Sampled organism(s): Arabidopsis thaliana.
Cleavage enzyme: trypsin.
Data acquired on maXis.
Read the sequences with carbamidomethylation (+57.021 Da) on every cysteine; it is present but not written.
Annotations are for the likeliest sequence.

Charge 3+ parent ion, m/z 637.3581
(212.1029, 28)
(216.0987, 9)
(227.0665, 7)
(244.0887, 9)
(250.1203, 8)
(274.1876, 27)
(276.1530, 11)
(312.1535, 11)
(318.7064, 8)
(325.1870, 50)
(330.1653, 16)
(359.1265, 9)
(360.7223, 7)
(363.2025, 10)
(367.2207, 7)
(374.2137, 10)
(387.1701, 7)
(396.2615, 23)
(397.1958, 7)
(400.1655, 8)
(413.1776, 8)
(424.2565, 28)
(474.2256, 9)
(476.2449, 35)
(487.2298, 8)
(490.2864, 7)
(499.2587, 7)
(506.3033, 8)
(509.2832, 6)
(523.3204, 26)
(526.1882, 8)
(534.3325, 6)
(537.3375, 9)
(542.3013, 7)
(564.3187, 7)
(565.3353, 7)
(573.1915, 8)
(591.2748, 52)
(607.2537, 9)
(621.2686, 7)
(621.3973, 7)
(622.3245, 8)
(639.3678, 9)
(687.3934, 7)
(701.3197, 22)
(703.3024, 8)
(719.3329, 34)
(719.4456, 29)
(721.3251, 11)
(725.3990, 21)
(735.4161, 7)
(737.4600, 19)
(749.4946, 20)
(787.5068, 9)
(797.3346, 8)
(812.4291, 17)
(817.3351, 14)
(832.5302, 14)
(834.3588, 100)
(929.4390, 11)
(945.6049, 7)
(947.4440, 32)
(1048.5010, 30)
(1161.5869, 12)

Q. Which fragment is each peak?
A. 274.1876 y2; 476.2449 y4; 591.2748 y5; 719.3329 y6; 834.3588 y7; 947.4440 y8; 474.2256 y8^2; 1048.5010 y9; 749.4946 b7; 701.3197 y6-H2O; 817.3351 y7-NH3; 929.4390 y8-H2O; 534.3325 b5-NH3; 212.1029 internal-PN; 312.1535 internal-TID-H2O; 325.1870 internal-LPN; 330.1653 internal-TID; 424.2565 internal-PNIV; 523.3204 internal-PNIVV

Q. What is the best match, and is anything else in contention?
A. ILPNIVVLTIDQDSDVR
Estimated probability: 0.99

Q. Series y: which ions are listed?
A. y2, y4, y5, y6, y7, y8 and y9.

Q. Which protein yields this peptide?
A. Kinase family with ARM repeat domain-containing protein (CTEXP, F4II29), residues 523 to 539; it is shared, with other genes numbering 2.